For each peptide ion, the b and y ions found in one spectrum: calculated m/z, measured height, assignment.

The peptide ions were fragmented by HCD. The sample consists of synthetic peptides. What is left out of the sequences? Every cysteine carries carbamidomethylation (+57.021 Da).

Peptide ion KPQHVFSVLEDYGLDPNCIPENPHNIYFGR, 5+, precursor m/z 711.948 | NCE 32
- 175.12  20 [y1]
- 226.15  2 [b2]
- 232.14  5 [y2]
- 369.21  4 [b6++]
- 379.21  4 [y3]
- 412.72  9 [b7++]
- 448.55  5 [y11+++]
- 453.73  16 [y7++]
- 462.26  13 [b8++]
- 491.27  5 [b4]
- 502.26  12 [y8++]
- 518.80  12 [b9++]
- 542.27  15 [y4]
- 559.28  8 [y9++]
- 583.32  8 [b10++]
- 590.34  7 [b5]
- 609.31  2 [b16+++]
- 609.96  11 [y15+++]
- 623.80  3 [y10++]
- 640.84  35 [b11++]
- 655.36  7 [y5]
- 672.33  100 [y11++]
- 728.87  9 [y12++]
- 737.41  6 [b6]
- 750.88  20 [b13++]
- 769.40  21 [y6]
- 807.42  5 [b14++]
- 808.89  6 [y13++]
- 824.44  7 [b7]
- 864.93  8 [b15++]
- 865.91  5 [y14++]
- 906.46  10 [y7]
- 914.43  7 [y15++]
- 923.51  17 [b8]
- 1003.51  35 [y8]
- 1117.55  8 [y9]
- 1165.64  4 [b10]
- 1246.60  4 [y10]
- 1280.66  8 [b11]
- 1343.65  31 [y11]

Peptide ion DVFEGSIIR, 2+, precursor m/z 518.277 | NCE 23
- 175.12  3 [y1]
- 215.10  41 [b2]
- 288.20  3 [y2]
- 362.17  14 [b3]
- 401.29  3 [y3]
- 411.23  66 [y7++]
- 460.76  2 [y8++]
- 488.32  5 [y4]
- 491.21  7 [b4]
- 545.34  57 [y5]
- 548.24  1 [b5]
- 635.27  1 [b6]
- 674.38  45 [y6]
- 821.45  100 [y7]
- 861.44  1 [b8]

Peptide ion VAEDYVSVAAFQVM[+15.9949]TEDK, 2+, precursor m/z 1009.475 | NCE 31
- 171.11  31 [b2]
- 262.14  15 [y2]
- 300.16  21 [b3]
- 415.18  43 [b4]
- 492.23  14 [y4]
- 578.25  37 [b5]
- 639.27  47 [y5]
- 677.31  7 [b6]
- 738.33  32 [y6]
- 764.35  13 [b7]
- 802.39  16 [y14++]
- 866.39  26 [y7]
- 1013.46  39 [y8]
- 1084.50  52 [y9]
- 1155.54  94 [y10]
- 1254.60  23 [y11]
- 1341.64  100 [y12]
- 1440.70  27 [y13]

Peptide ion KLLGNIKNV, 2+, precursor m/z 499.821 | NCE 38
- 118.09  20 [y1]
- 232.13  79 [y2]
- 242.19  92 [b2]
- 294.18  6 [y5++]
- 355.27  36 [b3]
- 360.22  100 [y3]
- 412.29  11 [b4]
- 473.31  19 [y4]
- 526.33  46 [b5]
- 639.42  85 [b6]
- 644.37  20 [y6]
- 757.46  39 [y7]
- 767.51  38 [b7]
- 870.54  22 [y8]

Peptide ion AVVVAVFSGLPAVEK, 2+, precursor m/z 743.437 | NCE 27
- 147.11  17 [y1]
- 171.11  36 [b2]
- 270.18  88 [b3]
- 276.16  14 [y2]
- 369.25  44 [b4]
- 375.22  7 [y3]
- 440.29  85 [b5]
- 539.36  31 [b6]
- 543.31  68 [y5]
- 656.40  11 [y6]
- 686.42  8 [b7]
- 713.42  53 [y7]
- 773.46  5 [b8]
- 800.45  58 [y8]
- 830.48  5 [b9]
- 943.56  6 [b10]
- 947.52  100 [y9]
- 1046.59  52 [y10]
- 1216.69  21 [y12]
- 1315.76  4 [y13]

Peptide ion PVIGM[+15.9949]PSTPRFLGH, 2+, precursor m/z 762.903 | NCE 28
- 156.08  15 [y1]
- 197.13  48 [b2]
- 213.10  11 [y2]
- 310.21  16 [b3]
- 326.18  2 [y3]
- 367.23  16 [b4]
- 473.25  2 [y4]
- 506.27  10 [y9++]
- 514.27  26 [b5]
- 579.79  5 [y10++]
- 600.32  1 [b11++]
- 608.30  11 [y11++]
- 611.32  1 [b6]
- 629.35  1 [y5]
- 656.86  2 [b12++]
- 664.84  36 [y12++]
- 685.37  2 [b13++]
- 698.35  1 [b7]
- 714.38  6 [y13++]
- 726.40  18 [y6]
- 799.40  3 [b8]
- 827.45  5 [y7]
- 914.48  5 [y8]
- 1011.54  100 [y9]
- 1052.56  1 [b10]
- 1158.57  7 [y10]
- 1199.62  1 [b11]
- 1215.59  27 [y11]
- 1312.71  3 [b12]
- 1328.68  10 [y12]
- 1369.73  4 [b13]
- 1427.75  1 [y13]

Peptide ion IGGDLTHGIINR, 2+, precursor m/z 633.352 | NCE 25
- 171.11  18 [b2]
- 175.12  21 [y1]
- 289.16  11 [y2]
- 343.16  15 [b4]
- 355.21  10 [y6++]
- 402.25  11 [y3]
- 462.27  16 [y8++]
- 548.30  48 [y10++]
- 572.35  54 [y5]
- 576.81  100 [y11++]
- 694.35  15 [b7]
- 709.41  73 [y6]
- 751.37  36 [b8]
- 810.46  41 [y7]
- 864.46  86 [b9]
- 977.54  14 [b10]

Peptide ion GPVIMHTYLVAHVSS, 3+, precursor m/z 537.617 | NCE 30
- 106.05  13 [y1]
- 155.08  100 [b2]
- 193.08  16 [y2]
- 254.15  39 [b3]
- 292.15  6 [y3]
- 300.16  3 [y6++]
- 318.17  2 [b6++]
- 367.23  4 [b4]
- 429.21  19 [y4]
- 488.76  3 [y9++]
- 498.27  2 [b5]
- 500.25  19 [y5]
- 506.77  2 [b9++]
- 556.30  3 [b10++]
- 557.29  37 [y10++]
- 599.31  19 [y6]
- 622.81  22 [y11++]
- 635.33  5 [b6]
- 660.35  6 [b12++]
- 679.35  41 [y12++]
- 712.40  16 [y7]
- 728.88  43 [y13++]
- 736.38  4 [b7]
- 875.46  14 [y8]
- 899.44  6 [b8]
- 976.51  15 [y9]
- 1012.53  5 [b9]
- 1113.57  6 [y10]
- 1182.63  6 [b11]
- 1244.61  4 [y11]

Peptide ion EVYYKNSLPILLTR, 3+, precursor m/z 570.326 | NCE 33
- 175.12  5 [y1]
- 229.12  7 [b2]
- 251.67  1 [y4++]
- 276.17  4 [y2]
- 356.74  24 [y6++]
- 389.25  13 [y3]
- 392.18  4 [b3]
- 499.25  1 [b8++]
- 502.33  40 [y4]
- 555.24  2 [b4]
- 577.87  3 [y10++]
- 615.42  18 [y5]
- 659.40  1 [y11++]
- 683.34  1 [b5]
- 712.47  100 [y6]
- 740.93  2 [y12++]
- 797.38  1 [b6]
- 825.56  1 [y7]
- 884.41  8 [b7]
- 912.59  2 [y8]
- 997.50  3 [b8]
- 1026.63  5 [y9]
- 1154.73  1 [y10]

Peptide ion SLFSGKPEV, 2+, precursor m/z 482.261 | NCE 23
- 118.09  9 [y1]
- 201.12  46 [b2]
- 344.18  9 [y3]
- 348.19  8 [b3]
- 382.20  33 [y7++]
- 423.72  3 [b8++]
- 435.22  3 [b4]
- 438.74  1 [y8++]
- 472.28  2 [y4]
- 529.30  17 [y5]
- 616.33  46 [y6]
- 717.39  1 [b7]
- 763.40  100 [y7]
- 846.44  13 [b8]